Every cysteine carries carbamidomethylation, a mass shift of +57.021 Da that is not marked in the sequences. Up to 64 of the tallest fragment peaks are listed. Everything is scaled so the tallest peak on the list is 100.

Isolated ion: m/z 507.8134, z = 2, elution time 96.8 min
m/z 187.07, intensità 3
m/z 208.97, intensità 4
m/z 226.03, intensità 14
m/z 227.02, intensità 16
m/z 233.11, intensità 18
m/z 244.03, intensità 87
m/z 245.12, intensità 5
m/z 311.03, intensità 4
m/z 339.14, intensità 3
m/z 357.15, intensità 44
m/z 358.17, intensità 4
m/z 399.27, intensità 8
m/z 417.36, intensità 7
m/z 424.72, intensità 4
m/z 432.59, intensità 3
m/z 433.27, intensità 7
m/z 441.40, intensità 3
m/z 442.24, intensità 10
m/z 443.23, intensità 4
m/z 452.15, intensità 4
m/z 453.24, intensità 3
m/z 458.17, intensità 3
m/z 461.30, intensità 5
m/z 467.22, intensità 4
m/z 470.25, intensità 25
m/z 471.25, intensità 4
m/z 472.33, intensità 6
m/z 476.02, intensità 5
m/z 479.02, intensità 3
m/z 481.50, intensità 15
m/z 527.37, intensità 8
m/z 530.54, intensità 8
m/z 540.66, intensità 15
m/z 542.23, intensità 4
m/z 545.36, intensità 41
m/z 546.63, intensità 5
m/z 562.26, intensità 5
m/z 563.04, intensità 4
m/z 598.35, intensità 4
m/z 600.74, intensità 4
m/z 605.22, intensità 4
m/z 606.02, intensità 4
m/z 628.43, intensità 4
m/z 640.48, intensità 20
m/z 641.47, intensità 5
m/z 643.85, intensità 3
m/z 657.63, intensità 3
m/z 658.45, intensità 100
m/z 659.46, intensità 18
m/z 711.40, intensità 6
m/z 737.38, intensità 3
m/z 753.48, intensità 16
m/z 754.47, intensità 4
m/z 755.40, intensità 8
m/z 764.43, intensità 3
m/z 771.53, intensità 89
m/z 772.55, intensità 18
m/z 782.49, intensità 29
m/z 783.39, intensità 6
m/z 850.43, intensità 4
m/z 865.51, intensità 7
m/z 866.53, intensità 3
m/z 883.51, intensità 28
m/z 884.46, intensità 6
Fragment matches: y2 (233.11), y4 (417.36), y5 (545.36), y6 (658.45), y7 (771.53), b2 (244.03), b3 (357.15), b4 (470.25), b5 (598.35), b6 (711.40), b7 (782.49), b8 (883.51), y4-H2O (399.27), y5-H2O (527.37), y6-H2O (640.48), y7-H2O (753.48), b2-H2O (226.03), b2-NH3 (227.02), b3-H2O (339.14), b4-H2O (452.15), b7-H2O (764.43), b8-H2O (865.51), a4 or b8++ (442.24), b3 isotope (358.17), b4 isotope (471.25), y6 isotope (659.46), y7 isotope (772.55), b7 isotope (783.39), b8 isotope (884.46)
Top hit: DQILKLATI (firm, 99%)
Monoisotopic mass: 1013.6121 Da; Order taken from the database: D1-Q2

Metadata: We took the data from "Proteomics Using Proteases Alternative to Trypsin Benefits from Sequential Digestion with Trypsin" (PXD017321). The sample was sourced from Schizosaccharomyces pombe OY26. Sample conditions: strain: oy26; material: whole cell lysate; extract: in-gel digest with AspN. Digestion protease: Asp-N. Recorded with CID fragmentation (instrument: LTQ Orbitrap Elite). MS2 resolution: low (0.5 m/z tolerance).